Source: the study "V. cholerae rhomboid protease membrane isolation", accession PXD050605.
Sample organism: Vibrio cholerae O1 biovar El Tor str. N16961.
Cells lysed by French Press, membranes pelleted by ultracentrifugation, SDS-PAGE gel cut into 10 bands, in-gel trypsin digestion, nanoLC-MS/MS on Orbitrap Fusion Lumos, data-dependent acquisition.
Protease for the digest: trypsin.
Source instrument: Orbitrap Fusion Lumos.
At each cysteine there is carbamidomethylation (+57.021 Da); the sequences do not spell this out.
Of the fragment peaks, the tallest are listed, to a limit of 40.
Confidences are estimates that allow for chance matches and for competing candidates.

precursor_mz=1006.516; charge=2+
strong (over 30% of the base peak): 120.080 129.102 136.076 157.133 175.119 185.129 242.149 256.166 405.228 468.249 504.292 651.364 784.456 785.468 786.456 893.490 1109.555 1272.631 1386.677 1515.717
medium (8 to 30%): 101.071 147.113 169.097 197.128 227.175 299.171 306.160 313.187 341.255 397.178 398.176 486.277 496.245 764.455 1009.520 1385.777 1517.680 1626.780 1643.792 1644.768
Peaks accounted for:
b3+ 256.17
b2+ 185.13
y9+ 1109.56
y12+ 1515.72
Y immonium 136.08
y11+ 1386.68
y10+ 1272.63
y7+ 893.49
a2+ 157.13
y5+ 651.36
y3+ 405.23
y4+ 504.29
F immonium 120.08
internal LQ 242.15
y1+ 175.12
y8-NH3++ 496.25
y2+ 306.16
y6+ 764.46
Q immonium 101.07
y13+ 1643.79
internal ALQ 313.19
Sequence: LAALQENYTDELFVVMR
ID confidence: very high, 99%
Mods: none | Monoisotopic mass: 2011.0085 Da | Matched intensity: 63% | Bond coverage: 14 of 16